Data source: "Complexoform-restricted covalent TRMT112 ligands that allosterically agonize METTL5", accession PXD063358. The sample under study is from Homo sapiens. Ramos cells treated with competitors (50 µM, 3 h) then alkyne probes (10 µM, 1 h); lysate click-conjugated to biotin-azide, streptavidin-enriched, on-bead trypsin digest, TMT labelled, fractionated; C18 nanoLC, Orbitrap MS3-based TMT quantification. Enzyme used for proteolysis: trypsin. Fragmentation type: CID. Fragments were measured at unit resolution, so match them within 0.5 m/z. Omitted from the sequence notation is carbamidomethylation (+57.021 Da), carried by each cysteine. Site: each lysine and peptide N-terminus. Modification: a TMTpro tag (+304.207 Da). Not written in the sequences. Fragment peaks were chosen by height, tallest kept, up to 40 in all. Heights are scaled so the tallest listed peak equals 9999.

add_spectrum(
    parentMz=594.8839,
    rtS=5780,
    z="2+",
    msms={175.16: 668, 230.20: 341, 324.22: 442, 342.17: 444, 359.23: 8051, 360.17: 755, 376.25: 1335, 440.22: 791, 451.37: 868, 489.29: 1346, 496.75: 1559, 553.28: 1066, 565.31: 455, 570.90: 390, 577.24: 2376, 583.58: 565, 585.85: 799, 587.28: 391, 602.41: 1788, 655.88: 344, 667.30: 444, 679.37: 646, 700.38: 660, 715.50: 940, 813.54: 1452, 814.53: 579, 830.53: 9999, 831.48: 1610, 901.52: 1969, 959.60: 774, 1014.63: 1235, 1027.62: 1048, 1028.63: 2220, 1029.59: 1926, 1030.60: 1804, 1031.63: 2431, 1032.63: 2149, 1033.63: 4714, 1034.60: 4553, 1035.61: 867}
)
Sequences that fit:
* ALLLDALR: almost certain
Modified residues: only the fixed ones
Chemical formula: C48[13C]7H98N12[15N]2O14
Error: -2.5 ppm
Matched intensity: 51%
Backbone bonds with an ion: 7 of 7
Species: Homo sapiens
Peak identities:
* 175.16 = y1
* 342.17 = y3-NH3
* 359.23 = y3
* 360.17 = y3 isotope
* 376.25 = b1
* 489.29 = b2
* 585.85 = precursor-H2O++
* 587.28 = y5
* 602.41 = b3
* 700.38 = y6
* 715.50 = b4
* 813.54 = y7
* 814.53 = y7 isotope
* 830.53 = b5
* 831.48 = b5 isotope
* 901.52 = b6
* 1014.63 = b7